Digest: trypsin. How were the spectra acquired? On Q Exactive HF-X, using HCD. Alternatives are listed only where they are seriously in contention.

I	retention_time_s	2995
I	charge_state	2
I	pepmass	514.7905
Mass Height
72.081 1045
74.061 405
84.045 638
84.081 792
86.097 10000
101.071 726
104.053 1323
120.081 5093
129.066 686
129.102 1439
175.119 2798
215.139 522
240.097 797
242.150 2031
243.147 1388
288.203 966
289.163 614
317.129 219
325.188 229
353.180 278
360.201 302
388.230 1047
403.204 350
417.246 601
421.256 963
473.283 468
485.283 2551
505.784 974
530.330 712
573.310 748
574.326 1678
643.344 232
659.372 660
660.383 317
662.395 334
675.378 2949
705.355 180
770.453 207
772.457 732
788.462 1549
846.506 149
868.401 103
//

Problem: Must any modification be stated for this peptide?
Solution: No, none.

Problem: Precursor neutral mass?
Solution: The calculation (m/z − 1.00728) × 2 returns 1027.566 Da.

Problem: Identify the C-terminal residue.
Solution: R = arginine.

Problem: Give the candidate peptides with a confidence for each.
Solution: QQLEIELR
Conf.: 99%

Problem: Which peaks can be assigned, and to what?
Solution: y1 at 175.12, y2 at 288.20, y3 at 417.25, y4 at 530.33, y5 at 659.37, y6 at 772.46, b2-NH3 at 240.10, b3-NH3 at 353.18, a1 at 101.07, parent-H2O 2+ at 505.78, Imm-E-H2O at 84.05, Imm-L/I at 86.10